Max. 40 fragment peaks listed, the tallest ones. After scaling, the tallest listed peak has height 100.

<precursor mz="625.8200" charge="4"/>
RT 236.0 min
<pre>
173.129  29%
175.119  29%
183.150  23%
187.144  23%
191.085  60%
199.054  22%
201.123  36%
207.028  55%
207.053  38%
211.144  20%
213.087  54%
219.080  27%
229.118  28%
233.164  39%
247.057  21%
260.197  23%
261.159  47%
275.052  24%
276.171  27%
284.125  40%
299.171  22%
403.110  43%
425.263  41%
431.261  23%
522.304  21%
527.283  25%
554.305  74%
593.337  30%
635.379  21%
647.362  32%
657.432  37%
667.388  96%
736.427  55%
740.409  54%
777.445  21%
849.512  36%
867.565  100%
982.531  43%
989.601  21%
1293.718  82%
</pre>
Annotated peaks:
ion	m/z
y1	175.119
y3	425.263
y4	554.305
y5	667.388
y8	982.531
y11	1293.718
y11++	647.362
b2	219.080
a2	191.085
int PDA	284.125
Sequence: MSPDAMN(deam)ALFKPTIDSIIEHLR
Certainty: favoured, 75%
Lower-ranked matches: MSPDAMNALFKPTIDSIIEHLR as its M+1 isotope [outside chance, 15%]
Taxon: Homo sapiens

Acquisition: Sample organism: Homo sapiens. The sample: strain: OVISE; material: cultured cells; genotype: ARID1A mutant with tet-inducible wild-type ARID1A; treatment: doxycycline (ARID1A induction); dose: 1 µg/ml; time: 96 h; medium: RPMI 1640 with 10% fetal calf serum. The peptides result from digestion with trypsin. Fragmentation was done with HCD.